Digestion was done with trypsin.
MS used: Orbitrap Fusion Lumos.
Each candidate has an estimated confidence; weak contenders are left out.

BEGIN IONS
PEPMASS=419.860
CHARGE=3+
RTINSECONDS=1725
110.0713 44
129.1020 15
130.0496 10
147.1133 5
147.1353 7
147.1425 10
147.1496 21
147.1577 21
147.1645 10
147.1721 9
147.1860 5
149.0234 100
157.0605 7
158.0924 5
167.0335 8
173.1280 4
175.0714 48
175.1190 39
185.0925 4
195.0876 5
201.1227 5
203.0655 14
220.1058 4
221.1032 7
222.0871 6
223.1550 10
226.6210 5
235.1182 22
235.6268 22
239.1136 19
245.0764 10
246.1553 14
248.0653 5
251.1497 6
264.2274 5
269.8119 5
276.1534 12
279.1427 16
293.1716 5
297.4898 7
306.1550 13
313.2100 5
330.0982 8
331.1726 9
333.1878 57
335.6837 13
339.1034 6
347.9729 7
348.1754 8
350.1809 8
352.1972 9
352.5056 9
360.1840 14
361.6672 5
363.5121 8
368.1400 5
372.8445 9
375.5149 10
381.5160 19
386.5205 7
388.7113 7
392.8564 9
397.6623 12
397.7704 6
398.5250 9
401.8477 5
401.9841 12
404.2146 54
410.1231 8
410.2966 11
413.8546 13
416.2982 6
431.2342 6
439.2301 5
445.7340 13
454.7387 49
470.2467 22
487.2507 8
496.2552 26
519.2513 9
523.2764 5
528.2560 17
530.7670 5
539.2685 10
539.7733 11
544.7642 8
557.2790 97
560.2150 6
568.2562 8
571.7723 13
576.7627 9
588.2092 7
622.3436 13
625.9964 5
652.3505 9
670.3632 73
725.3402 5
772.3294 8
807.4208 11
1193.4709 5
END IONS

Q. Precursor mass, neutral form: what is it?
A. Using (m/z − 1.00728) × 3, the mass is 1256.558 Da.

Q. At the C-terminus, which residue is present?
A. That is arginine (R).

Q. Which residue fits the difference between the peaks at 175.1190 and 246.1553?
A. They sit 71.0363 apart, and that matches alanine (A) (residue mass 71.0371).

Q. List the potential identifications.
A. DSM(ox)THISHSAR
Assignment confidence: 99%

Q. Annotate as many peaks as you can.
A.
* 175.12 = y1
* 246.16 = y2
* 333.19 = y3
* 470.25 = y4
* 235.63 = y4(2+)
* 557.28 = y5
* 279.14 = y5(2+)
* 670.36 = y6
* 335.68 = y6(2+)
* 807.42 = y7
* 404.21 = y7(2+)
* 454.74 = y8(2+)
* 528.26 = y9(2+)
* 352.51 = y9(3+)
* 571.77 = y10(2+)
* 381.52 = y10(3+)
* 203.07 = b2
* 588.21 = b5
* 158.09 = y1-NH3
* 226.62 = y4-H2O(2+)
* 539.27 = y5-H2O
* 652.35 = y6-H2O
* 445.73 = y8-H2O(2+)
* 496.26 = y9-CH4SO(2+)
* 519.25 = y9-H2O(2+)
* 539.77 = y10-CH4SO(2+)
* 175.07 = a2
* 560.22 = a5
* 398.53 = parent-CH4SO(3+)
* 413.85 = parent-H2O(3+)
* 173.13 = IS-CO internal
* 201.12 = IS internal
* 221.10 = TH-H2O internal
* 223.16 = HI-CO internal
* 239.11 = TH internal
* 251.15 = HI internal
* 352.20 = THI internal
* 439.23 = THIS internal
* 110.07 = immonium H